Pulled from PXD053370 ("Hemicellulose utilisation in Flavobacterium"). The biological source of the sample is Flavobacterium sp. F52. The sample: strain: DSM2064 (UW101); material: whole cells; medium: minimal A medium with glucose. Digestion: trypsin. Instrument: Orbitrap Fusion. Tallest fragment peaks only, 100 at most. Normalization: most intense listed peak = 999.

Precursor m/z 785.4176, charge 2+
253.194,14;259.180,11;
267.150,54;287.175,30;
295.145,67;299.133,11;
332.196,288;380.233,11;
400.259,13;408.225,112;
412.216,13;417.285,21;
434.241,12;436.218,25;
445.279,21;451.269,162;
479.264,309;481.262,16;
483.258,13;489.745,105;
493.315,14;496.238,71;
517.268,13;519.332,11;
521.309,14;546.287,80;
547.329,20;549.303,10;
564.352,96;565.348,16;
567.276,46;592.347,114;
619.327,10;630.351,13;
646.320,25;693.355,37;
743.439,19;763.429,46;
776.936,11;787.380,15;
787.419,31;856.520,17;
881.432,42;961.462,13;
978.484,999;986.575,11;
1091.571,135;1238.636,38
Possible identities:
1. AIFFLPSNLAYGEK - 99%
Molecular formula: C76H112N16O20
Precursor mass error: -2.1 ppm
Intensity explained: 86%
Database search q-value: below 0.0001
Measured neutral mass: 1568.821 Da
Stretches of unproven order: A1-I2, S7-L9, Y11-K14
Matched peaks: 496.238 is y4+ | 567.276 is y5+ | 881.432 is y8+ | 978.484 is y9+ | 489.745 is y9++ | 1091.571 is y10+ | 546.287 is y10++ | 1238.636 is y11+ | 693.355 is y12++ | 332.196 is b3+ | 479.264 is b4+ | 592.347 is b5+ | 961.462 is y9-NH3+ | 451.269 is a4+ | 564.352 is a5+ | 267.150 is FF-CO internal | 295.145 is FF internal | 299.133 is PSN internal | 408.225 is IFF internal | 412.216 is LPSN internal | 521.309 is IFFL internal | 646.320 is PSNLAY internal